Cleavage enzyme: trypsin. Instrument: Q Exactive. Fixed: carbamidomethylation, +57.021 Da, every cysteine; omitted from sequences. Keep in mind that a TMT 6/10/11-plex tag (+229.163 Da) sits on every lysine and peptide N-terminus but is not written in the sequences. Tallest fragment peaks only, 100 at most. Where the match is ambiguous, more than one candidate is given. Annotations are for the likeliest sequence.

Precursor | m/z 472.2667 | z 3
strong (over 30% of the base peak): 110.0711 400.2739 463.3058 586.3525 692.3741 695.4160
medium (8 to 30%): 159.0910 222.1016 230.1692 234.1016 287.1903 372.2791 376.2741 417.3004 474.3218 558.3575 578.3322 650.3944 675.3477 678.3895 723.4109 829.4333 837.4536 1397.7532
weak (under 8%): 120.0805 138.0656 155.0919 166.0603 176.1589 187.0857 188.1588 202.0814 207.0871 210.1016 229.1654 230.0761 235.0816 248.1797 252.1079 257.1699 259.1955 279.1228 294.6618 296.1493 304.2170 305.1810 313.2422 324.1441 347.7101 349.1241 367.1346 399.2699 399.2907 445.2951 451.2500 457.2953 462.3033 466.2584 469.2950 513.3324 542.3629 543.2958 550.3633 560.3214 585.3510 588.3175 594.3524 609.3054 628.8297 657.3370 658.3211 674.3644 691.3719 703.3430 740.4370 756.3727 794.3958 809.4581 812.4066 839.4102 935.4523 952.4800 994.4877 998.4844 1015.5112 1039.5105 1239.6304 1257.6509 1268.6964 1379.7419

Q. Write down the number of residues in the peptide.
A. The peptide has 8 residues.

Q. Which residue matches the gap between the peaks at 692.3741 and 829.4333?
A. It works out to 137.0592, which fits histidine (H) (residue mass 137.0589).

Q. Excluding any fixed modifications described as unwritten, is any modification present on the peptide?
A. No, none to report.

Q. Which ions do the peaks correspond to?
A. 376.2741: y1; 463.3058: y2; 578.3322: y3; 692.3741: y4; 829.4333: y5; 1015.5112: y6; 287.1903: b1; 400.2739: b2; 586.3525: b3; 723.4109: b4; 837.4536: b5; 952.4800: b6; 1039.5105: b7; 445.2951: y2-H2O; 560.3214: y3-H2O; 674.3644: y4-H2O; 675.3477: y4-NH3; 812.4066: y5-NH3; 998.4844: y6-NH3; 935.4523: b6-NH3; 259.1955: a1; 372.2791: a2; 558.3575: a3; 695.4160: a4; 809.4581: a5; 466.2584: p-H2O^3; 202.0814: internal-ND-CO; 230.0761: internal-ND; 252.1079: internal-HN; 296.1493: internal-WH-CO; 324.1441: internal-WH; 367.1346: internal-HND; 110.0711: immonium H; 159.0910: immonium W; 230.1692: tag ion

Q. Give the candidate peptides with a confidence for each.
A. GIWHNDSK (confident, 99%)

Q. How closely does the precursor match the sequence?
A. Calculated m/z: 472.2663; error: +0.9 ppm.

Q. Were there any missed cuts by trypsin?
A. No missed sites.

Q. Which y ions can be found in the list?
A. y1, y2, y3, y4, y5 and y6.